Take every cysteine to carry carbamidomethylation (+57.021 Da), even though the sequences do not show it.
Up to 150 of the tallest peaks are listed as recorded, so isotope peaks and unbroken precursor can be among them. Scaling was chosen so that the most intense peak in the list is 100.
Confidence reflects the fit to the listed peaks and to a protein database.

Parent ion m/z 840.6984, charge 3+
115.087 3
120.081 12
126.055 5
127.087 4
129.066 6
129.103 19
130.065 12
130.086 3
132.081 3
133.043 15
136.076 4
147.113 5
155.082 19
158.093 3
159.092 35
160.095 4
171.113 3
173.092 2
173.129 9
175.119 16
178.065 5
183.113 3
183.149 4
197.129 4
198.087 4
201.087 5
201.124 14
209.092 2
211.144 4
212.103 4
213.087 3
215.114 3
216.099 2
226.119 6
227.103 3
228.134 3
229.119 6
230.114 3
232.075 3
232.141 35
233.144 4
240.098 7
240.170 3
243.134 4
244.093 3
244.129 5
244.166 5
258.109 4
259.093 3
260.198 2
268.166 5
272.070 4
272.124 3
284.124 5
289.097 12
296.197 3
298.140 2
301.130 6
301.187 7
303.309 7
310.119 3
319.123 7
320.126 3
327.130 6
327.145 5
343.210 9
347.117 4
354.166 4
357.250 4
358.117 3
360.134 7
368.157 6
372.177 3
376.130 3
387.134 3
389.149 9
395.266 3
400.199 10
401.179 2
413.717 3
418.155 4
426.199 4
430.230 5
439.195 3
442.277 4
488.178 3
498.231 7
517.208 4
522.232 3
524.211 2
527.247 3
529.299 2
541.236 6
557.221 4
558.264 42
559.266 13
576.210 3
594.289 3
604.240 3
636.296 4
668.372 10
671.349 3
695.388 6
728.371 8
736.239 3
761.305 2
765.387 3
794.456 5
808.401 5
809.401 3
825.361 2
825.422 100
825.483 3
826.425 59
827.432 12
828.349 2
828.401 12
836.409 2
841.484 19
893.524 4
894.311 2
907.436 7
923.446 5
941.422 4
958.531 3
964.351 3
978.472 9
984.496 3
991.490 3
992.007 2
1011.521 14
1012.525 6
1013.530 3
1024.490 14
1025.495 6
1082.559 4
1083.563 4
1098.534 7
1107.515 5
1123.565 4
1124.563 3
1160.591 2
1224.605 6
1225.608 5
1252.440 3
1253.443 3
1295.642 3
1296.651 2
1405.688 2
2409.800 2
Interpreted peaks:
internal-PG-CO 127.087
Imm-C(cam) 133.043
internal-PG 155.082
y1-NH3+ 158.093
Imm-W 159.092
Imm-W isotope 160.095
internal-GI 171.113
y1+ 175.119
internal-IP-CO 183.149
internal-VP 197.129
internal-QS-H2O 198.087
a2+ 201.124
internal-IP 211.144
internal-PN 212.103
y2-NH3+ 215.114
internal-QS 216.099
b2+ 229.119
internal-CA 232.075
y2+ 232.141
y2+ isotope 233.144
internal-PGI 268.166
internal-CQ 289.097
internal-CW-CO 319.123
internal-CW-CO isotope 320.126
internal-PND 327.130
internal-CW 347.117
internal-CQS-H2O 358.117
internal-CAQ 360.134
internal-CQS 376.130
b3+ 389.149
internal-CWA 418.155
b4+ 517.208
y5-NH3+ 541.236
y5+ 558.264
y5+ isotope 559.266
internal-PGIPND 594.289
b5+ 604.240
y6+ 671.349
y7+ 728.371
y8-NH3+ 808.401
y8-NH3+ isotope 809.401
y8+ 825.422
y8+ isotope 826.425
y8+ 2nd isotope 827.432
b8+ 964.351
y10+ 1011.521
y10+ isotope 1012.525
y10+ 2nd isotope 1013.530
y11+ 1082.559
y11+ isotope 1083.563
b10+ 1252.440
b10+ isotope 1253.443
What it could be:
1. DLCQSECAQCWASVPGIPNDGR (99%)
Mods: only the fixed ones; Calculated mass: 2519.0628 Da; Precursor error: +4.2 ppm; Matched intensity: 54%; Cleavages seen: 14 of 21; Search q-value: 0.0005; Organism: Mus musculus; Precursor neutral mass: 2519.073 Da; Order not fixed by the main ion series: D1-L2, E6-A8, Q9-C10, S13-V14, P18-D20

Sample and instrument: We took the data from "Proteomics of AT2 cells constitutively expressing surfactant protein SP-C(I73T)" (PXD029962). This one is from Mus musculus. The sample: strain: C57BL/6J; material: isolated lung alveolar type 2 cells; genotype: Sftpc I73T knock-in (I73T/CreERT). Peptides were generated by digestion with trypsin. Recorded with HCD fragmentation (instrument: Q Exactive HF).